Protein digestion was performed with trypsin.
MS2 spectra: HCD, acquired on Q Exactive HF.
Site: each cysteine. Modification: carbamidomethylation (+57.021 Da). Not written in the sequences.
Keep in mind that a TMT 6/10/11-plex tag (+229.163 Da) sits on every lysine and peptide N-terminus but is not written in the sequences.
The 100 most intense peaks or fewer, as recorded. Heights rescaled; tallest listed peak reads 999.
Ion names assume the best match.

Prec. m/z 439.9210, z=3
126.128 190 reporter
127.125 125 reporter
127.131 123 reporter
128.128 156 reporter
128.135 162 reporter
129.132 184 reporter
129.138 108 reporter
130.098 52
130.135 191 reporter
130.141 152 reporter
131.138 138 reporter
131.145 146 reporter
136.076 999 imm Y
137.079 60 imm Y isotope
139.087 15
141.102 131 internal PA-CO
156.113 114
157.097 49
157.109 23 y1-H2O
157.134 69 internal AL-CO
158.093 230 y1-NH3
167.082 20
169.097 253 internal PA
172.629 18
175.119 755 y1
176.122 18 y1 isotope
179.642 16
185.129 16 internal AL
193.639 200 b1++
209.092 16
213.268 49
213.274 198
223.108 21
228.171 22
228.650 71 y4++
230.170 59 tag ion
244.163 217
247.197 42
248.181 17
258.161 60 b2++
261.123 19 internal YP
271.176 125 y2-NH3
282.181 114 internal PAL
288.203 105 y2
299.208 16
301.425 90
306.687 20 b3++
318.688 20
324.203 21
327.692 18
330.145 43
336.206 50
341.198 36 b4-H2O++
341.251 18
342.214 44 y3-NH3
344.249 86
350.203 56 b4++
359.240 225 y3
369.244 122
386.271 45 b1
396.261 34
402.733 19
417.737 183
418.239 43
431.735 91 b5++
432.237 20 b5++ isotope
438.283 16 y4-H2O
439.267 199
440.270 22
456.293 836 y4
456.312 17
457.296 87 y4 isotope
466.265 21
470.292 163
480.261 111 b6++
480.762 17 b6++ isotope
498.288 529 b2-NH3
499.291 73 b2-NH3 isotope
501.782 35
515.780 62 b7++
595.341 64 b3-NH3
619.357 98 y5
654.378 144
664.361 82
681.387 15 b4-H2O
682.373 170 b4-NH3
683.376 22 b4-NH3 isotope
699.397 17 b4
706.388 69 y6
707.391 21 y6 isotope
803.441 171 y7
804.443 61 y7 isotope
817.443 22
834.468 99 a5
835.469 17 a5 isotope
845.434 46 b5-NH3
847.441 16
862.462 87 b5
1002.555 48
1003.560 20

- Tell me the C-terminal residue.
  R = arginine.

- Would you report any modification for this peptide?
  No, nothing to report.

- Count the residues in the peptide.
  It has 9 residues.

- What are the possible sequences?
  REPSYPALR
Confidence in the match: 99%